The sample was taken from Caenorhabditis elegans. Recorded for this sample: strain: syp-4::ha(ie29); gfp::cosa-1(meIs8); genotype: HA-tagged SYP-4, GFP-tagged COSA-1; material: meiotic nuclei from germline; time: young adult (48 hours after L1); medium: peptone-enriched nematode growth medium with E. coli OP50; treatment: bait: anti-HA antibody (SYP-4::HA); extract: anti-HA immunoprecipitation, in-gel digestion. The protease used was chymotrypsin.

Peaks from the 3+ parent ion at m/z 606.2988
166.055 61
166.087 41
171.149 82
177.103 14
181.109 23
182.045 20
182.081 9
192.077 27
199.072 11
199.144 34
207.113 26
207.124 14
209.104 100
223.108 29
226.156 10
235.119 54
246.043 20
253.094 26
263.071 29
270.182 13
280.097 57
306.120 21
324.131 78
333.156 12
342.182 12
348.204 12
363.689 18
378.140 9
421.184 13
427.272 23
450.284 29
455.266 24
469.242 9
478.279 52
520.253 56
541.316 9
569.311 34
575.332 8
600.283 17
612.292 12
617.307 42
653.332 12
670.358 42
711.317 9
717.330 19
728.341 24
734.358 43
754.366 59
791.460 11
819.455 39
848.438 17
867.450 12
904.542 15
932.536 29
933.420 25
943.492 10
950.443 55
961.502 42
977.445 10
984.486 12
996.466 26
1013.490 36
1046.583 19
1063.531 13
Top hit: AHDPVPHLPKENMQGF
P(correct): 99%
Alternative assignments: none in contention
Modifications: none; Monoisotopic mass: 1815.8726 Da; Cleavages seen: 9 of 15; Taxon: Caenorhabditis elegans; Residues whose order the peaks leave open: A1-H2, P9-Q14
Identified fragments:
166.087	y(1)
181.109	a(2)
209.104	b(2)
223.108	y(2)
306.120	b(3)-H2O
324.131	b(3)
333.156	y(3)-H2O
348.204	internal PHL
421.184	b(4)
469.242	internal PKEN
520.253	b(5)
600.283	internal PKENM
617.307	b(6)
728.341	internal PKENMQ
754.366	b(7)
867.450	b(8)
933.420	y(8)-NH3
950.443	y(8)
1063.531	y(9)